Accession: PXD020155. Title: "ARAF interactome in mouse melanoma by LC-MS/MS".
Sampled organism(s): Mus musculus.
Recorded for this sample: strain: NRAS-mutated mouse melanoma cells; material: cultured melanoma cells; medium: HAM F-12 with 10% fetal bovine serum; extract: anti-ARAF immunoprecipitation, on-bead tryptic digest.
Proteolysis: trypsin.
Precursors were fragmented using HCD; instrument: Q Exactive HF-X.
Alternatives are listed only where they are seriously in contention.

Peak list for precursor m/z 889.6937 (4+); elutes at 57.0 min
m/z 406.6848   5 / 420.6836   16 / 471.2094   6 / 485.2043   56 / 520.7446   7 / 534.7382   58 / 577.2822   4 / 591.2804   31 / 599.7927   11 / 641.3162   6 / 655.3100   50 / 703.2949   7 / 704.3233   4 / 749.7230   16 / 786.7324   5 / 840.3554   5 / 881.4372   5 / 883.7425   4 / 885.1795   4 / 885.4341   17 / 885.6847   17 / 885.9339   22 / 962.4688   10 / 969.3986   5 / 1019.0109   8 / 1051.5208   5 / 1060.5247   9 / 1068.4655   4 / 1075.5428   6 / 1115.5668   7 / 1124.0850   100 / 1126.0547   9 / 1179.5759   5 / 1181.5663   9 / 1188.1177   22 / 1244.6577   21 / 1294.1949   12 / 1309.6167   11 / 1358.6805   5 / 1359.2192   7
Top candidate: REDQSSHEVLQPLLSSSEGRPFRLGTGANMEK
Conf.: highly likely
PTMs: none
Formula: C149H243N47O52S
Calculated monoisotopic mass: 3554.7536 Da
Mass error: -2.2 ppm
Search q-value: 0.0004
Organism: Mus musculus
Measured neutral mass: 3554.746 Da
Fragment annotation:
y18^2+ 962.4688
y19^2+ 1019.0109
y20^2+ 1075.5428
y21^2+ 1124.0850
y21^3+ 749.7230
y22^2+ 1188.1177
y23^2+ 1244.6577
y24^2+ 1294.1949
b6 703.2949
b7 840.3554
b7^2+ 420.6836
b8 969.3986
b8^2+ 485.2043
b9 1068.4655
b9^2+ 534.7382
b10 1181.5663
b10^2+ 591.2804
b11 1309.6167
b11^2+ 655.3100
y21-NH3^2+ 1115.5668
y22-NH3^2+ 1179.5759
precursor-H2O^4+ 885.1795
precursor-NH3^4+ 885.4341
precursor-NH3^4+ iso1 885.6847
precursor-NH3^4+ iso2 885.9339